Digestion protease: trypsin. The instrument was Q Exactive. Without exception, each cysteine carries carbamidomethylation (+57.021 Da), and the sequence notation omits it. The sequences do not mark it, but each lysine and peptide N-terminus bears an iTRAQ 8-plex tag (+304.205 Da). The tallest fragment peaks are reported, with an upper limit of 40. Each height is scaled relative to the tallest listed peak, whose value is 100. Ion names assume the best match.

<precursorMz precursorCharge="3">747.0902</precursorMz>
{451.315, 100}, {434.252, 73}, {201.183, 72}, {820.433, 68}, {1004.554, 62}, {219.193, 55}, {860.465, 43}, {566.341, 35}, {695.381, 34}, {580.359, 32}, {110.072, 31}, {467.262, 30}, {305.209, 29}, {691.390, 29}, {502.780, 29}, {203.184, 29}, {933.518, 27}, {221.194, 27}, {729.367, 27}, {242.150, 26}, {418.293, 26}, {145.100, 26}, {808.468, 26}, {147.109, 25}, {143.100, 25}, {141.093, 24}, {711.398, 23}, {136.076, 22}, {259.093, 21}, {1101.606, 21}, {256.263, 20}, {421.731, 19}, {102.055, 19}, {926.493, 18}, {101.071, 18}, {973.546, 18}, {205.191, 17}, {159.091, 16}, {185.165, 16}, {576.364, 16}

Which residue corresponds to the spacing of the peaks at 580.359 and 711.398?
Observed difference: 131.039. Matching residue: methionine (M). Residue mass: 131.040.

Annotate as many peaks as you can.
101.07 Q immonium, 102.06 E immonium, 305.21 intact tag, 434.25 b1, 451.32 y1, 580.36 y2, 711.40 y3, 729.37 b4-H2O, 860.47 b5, 926.49 y5, 973.55 b6, 1101.61 b7

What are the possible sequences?
EPESILQVLSQMEK [fairly high]
Another precursor seems to contribute: SLADELALVDVLEDK [z=3] - 566.34 y2, 576.36 b3, 691.39 b4, 695.38 y3, 808.47 y4, 820.43 b5, 933.52 b6, 1004.55 b7